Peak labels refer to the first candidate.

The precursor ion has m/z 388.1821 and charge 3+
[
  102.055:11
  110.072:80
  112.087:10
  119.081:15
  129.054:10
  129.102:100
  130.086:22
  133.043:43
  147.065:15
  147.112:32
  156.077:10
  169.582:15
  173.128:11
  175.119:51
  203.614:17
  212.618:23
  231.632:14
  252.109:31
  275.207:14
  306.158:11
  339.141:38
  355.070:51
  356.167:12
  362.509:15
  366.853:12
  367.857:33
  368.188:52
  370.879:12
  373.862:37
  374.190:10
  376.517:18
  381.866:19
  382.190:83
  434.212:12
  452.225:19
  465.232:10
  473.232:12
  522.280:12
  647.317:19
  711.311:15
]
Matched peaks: 102.055 immonium E; 110.072 immonium H; 129.102 y1-H2O; 130.086 y1-NH3; 133.043 immonium C(cam); 147.112 y1; 252.109 b2; 275.207 y2; 339.141 b3; 356.167 y5^2+; 366.853 p-CH4SO^3+; 434.212 b4-H2O; 452.225 b4; 647.317 y5-CH4SO; 711.311 y5
Peptide: HNSIC[Carbamidomethyl]EM[Oxidation]KK [firm]
Formula: C46H79N15O16S2
Calculated mass: 1161.5271 Da
Precursor error: -2.2 ppm
Matched intensity: 45%
Cleavages seen: 5 of 8
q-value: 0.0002
Measured neutral mass: 1161.524 Da
Residues the ladder does not order: H1-N2, C5-M7

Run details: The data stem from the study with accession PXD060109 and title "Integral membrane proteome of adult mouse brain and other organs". Source species: Mus musculus. Label-free quantitative proteomics of integral membrane fractions from brain and other organs of adult wild-type mice, used to compare the abundance of calcium transport systems (PMCA, NCX, SERCA) across tissues. There is one run per tissue. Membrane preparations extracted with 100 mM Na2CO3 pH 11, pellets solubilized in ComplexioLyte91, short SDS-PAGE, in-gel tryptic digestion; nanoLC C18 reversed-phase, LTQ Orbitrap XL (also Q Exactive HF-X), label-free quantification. Recorded for this sample: genotype: wild type; material: spleen; extract: integral membrane fraction (carbonate-extracted); time: adult. Digestion of the proteins employed trypsin.